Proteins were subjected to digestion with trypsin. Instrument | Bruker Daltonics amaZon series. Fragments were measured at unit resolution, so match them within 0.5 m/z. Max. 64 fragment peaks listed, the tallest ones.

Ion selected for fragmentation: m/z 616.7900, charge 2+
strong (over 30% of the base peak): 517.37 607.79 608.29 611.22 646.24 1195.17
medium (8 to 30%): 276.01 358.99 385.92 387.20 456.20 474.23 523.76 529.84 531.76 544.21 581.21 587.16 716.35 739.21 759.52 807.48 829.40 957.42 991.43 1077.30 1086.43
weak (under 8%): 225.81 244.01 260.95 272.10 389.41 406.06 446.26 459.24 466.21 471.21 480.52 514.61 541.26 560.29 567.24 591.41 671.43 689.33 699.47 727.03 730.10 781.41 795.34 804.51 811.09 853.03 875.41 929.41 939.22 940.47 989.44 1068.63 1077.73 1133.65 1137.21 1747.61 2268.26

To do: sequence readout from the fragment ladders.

For the precursor at m/z 616.7900 in charge state 2+, the neutral mass is 1231.565 Da.

y fragments, read from the C-terminus, starting with one water and one proton (19.018):
y2 276.01: +256.99 = a gap that may be A + W, or C(+57.02) + P, or E + K/Q, or R + T (this step gives no order)
y4 517.37: +241.36 = a gap that may be K/Q + L/I (this step gives no order)
y5 646.24: +128.87 = E
y6 759.52: +113.28 = L/I
y8 989.44: +229.92 = a gap that may be D + D, or E + T, or M + V (this step gives no order)
y10 1133.65: +144.21 = a gap that may be G + S (this step gives no order)
From the last y ion up to MH+: 98.92 = V

b ladder, starting at 1.007 for a proton, read from the N-terminus:
b(n) 244.01: +243.00 = a gap that may be D + K/Q, or E + N, or G + W, or R + S (this step gives no order)
b(n) 358.99: +114.98 = D
b(n) 474.23: +115.24 = D
b(n) 587.16: +112.93 = L/I
b(n) 716.35: +129.19 = E
b(n) 829.40: +113.05 = L/I
b(n) 957.42: +128.02 = K/Q
b(n) 1086.43: +129.01 = E
Going from the last b ion to the whole peptide (MH+ minus water): 128.13 = K/Q

Sequence with mass gaps: V{144.21}DDLEL(K/Q)E(K/Q). I and L are not distinguished.

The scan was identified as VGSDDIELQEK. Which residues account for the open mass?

GS accounts for the 144.21 gap (calc. 144.053).
Calculated mass 1231.593 Da; observed 1231.565 Da.

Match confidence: 0.99
Identified fragments: parent-H2O^2 607.79; y5 646.24; y4 517.37; b5 474.23; y6 759.52; b8 829.40; y9-H2O^2 529.84; b4 358.99; b5-H2O 456.20; b9 957.42; b10 1086.43; b6 587.16; b7 716.35; y2 276.01; y3-NH3 387.20; b9-NH3 940.47; y8 989.44; y10^2 567.24; b10-H2O 1068.63; b3 244.01; y10 1133.65; a9 929.41; a5 446.26